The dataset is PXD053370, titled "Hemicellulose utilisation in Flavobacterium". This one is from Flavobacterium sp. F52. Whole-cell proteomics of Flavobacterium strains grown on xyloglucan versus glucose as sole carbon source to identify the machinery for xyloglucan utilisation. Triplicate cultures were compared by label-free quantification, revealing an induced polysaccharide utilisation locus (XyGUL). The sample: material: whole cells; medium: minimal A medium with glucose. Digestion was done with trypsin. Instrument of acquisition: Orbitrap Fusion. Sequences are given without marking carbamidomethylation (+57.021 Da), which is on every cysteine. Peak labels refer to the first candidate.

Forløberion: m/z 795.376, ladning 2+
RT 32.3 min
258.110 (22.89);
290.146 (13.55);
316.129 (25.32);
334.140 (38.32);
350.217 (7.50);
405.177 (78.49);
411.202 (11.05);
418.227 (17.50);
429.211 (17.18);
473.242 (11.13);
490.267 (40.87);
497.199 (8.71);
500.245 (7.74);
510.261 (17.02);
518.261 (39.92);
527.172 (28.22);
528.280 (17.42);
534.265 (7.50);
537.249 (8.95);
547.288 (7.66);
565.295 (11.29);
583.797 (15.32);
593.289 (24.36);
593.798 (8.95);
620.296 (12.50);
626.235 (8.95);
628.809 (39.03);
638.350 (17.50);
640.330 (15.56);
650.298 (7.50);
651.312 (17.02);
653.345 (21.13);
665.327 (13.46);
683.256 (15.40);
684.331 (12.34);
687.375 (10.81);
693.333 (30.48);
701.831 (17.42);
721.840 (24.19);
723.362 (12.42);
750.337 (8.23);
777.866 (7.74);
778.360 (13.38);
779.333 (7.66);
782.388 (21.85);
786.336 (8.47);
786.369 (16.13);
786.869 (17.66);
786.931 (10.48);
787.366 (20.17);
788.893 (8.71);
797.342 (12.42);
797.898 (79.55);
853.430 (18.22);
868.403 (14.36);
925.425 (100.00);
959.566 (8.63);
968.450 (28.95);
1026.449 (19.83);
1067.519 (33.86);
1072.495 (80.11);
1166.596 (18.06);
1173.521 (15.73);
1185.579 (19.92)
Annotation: y8+ = 925.425, y9+ = 1072.495, b4+ = 405.177, a5+ = 490.267, b5+ = 518.261, y11++ = 628.809, b3+ = 334.140, y12++ = 693.333, b3-H2O+ = 316.129, y10++ = 593.289, y13++ = 721.840, internal-GEA = 258.110, precursor-NH3++ 13C = 787.366, y10+ = 1185.579, precursor-NH3++ = 786.869, y5+ = 638.350, y4+ = 510.261, precursor-H2O++ = 786.369, y7+ = 868.403, b6+ = 665.327, y11-NH3++ = 620.296, y12-H2O++ = 684.331, b5-H2O+ = 500.245
Best candidate: FGEAIFGDDKSFEK
Certainty: 99%
Lower-ranked matches: n/a
Theoretical neutral mass: 1588.7409 Da
Intensity explained: 53%
Cleavages seen: 9 of 13
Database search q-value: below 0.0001
Observed mass: 1588.737 Da